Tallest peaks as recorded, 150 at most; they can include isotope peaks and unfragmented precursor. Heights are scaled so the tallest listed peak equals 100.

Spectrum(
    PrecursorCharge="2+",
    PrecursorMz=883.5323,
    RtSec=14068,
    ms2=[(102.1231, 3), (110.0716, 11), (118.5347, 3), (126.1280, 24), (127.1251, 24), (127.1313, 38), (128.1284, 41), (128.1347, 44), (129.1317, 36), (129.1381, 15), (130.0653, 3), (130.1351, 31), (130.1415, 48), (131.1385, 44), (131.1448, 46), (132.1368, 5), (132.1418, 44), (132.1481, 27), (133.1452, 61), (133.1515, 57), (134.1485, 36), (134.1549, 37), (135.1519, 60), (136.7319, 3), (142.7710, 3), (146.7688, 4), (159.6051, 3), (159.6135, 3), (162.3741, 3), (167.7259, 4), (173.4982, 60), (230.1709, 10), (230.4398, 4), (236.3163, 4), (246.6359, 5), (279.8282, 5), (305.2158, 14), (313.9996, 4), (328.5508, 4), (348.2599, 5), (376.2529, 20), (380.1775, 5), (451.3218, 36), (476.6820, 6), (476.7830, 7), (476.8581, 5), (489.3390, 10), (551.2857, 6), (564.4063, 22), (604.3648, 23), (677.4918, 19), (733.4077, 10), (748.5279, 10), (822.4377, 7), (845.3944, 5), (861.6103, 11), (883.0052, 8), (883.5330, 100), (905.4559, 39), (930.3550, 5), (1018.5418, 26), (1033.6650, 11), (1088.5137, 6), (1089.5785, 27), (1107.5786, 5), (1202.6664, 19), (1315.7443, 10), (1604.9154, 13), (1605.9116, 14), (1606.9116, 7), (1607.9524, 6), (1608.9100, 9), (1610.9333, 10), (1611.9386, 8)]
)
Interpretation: [TMTpro]-ALDEGDIALLK[TMTpro] [high, 99%]
Theoretical neutral mass: 1765.0482 Da | Error: +1.0 ppm | Bond coverage: 9 of 10 | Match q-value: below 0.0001 | Species: Mus musculus | Order not fixed by the main ion series: G5-D6
Peaks accounted for: prec(2+) = 883.5330; reporter ion = 133.1452; reporter ion = 135.1519; reporter ion = 133.1515; reporter ion = 130.1415; reporter ion = 131.1448; reporter ion = 131.1385; reporter ion = 132.1418; reporter ion = 128.1347; reporter ion = 128.1284; b6 = 905.4559; reporter ion = 127.1313; reporter ion = 134.1549; reporter ion = 134.1485; y1 = 451.3218; reporter ion = 129.1317; reporter ion = 130.1351; b8 = 1089.5785; reporter ion = 132.1481; b7 = 1018.5418; reporter ion = 127.1251; reporter ion = 126.1280; b3 = 604.3648; y2 = 564.4063; b1 = 376.2529; y3 = 677.4918; b9 = 1202.6664; reporter ion = 129.1381; tag ion = 305.2158; y5 = 861.6103; y7 = 1033.6650; y4 = 748.5279; b4 = 733.4077; b10 = 1315.7443; b2 = 489.3390; reporter ion = 132.1368; a1 = 348.2599

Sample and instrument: Taxon: Mus musculus. Protease: trypsin. The peptide ions were fragmented by HCD; the mass spectrometer was Orbitrap Fusion.